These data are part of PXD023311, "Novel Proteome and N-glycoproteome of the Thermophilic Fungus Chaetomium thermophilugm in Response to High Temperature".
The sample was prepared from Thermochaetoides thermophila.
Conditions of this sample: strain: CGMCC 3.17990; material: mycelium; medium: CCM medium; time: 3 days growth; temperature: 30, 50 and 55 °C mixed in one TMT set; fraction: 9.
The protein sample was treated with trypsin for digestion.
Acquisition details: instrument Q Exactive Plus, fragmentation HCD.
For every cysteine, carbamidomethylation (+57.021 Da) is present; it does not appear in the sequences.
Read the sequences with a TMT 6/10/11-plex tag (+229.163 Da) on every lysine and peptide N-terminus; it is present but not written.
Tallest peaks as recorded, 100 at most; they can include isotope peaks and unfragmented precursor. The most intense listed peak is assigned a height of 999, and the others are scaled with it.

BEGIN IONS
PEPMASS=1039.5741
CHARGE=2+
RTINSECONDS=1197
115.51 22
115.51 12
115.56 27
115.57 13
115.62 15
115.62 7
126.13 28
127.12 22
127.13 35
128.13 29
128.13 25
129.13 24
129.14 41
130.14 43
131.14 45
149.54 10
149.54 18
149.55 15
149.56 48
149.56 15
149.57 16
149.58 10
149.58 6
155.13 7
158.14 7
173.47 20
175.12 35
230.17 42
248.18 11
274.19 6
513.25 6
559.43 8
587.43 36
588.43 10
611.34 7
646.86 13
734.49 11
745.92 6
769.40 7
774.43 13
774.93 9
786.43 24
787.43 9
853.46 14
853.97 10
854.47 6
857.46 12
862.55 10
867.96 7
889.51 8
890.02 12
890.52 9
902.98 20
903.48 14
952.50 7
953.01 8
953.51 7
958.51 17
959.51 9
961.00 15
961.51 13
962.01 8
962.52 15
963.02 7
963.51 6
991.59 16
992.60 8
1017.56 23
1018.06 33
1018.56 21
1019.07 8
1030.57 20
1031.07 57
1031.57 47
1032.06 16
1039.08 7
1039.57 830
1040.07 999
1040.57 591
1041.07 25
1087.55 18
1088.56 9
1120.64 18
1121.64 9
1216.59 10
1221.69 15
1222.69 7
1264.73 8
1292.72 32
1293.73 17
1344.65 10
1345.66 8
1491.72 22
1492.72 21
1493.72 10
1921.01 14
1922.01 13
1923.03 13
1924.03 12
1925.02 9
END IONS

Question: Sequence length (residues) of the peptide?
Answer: It has 14 residues.

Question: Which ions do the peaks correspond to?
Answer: tag reporter 126.13, tag reporter 127.12, tag reporter 127.13, tag reporter 128.13, tag reporter 128.13, tag reporter 129.13, tag reporter 129.14, tag reporter 130.14, tag reporter 131.14, y1 175.12, whole tag 230.17, y2 274.19, internal PTGWA 513.25, a1 559.43, b1 587.43, b1 isotope 588.43, b7^2 646.86, b2 734.49, b9^2 745.92, y7-NH3 769.40, b10^2 774.43, b10^2 isotope 774.93, y7 786.43, y7 isotope 787.43, y8 857.46, b3 862.55, b12^2 902.98, b12^2 isotope 903.48, y9 958.51, y9 isotope 959.51, b4 991.59, b4 isotope 992.60, p-H2O^2 1030.57, p-NH3^2 1031.07, p-NH3^2 isotope 1031.57, p-NH3^2 2nd isotope 1032.06, p^2 1039.57, p^2 isotope 1040.07, p^2 2nd isotope 1040.57, p^2 3rd isotope 1041.07, y10 1087.55, y10 isotope 1088.56, b5 1120.64, b5 isotope 1121.64, y11 1216.59, b6 1221.69, b6 isotope 1222.69, a7 1264.73, b7 1292.72, b7 isotope 1293.73, y12 1344.65, y12 isotope 1345.66, y13 1491.72, y13 isotope 1492.72, y13 2nd isotope 1493.72

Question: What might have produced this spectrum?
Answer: KFQEETAPTGWAVR
Confidence: confident
Other possibilities: none found

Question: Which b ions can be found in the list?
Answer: b1, b2, b3, b4, b5, b6, b7, b9, b10 and b12.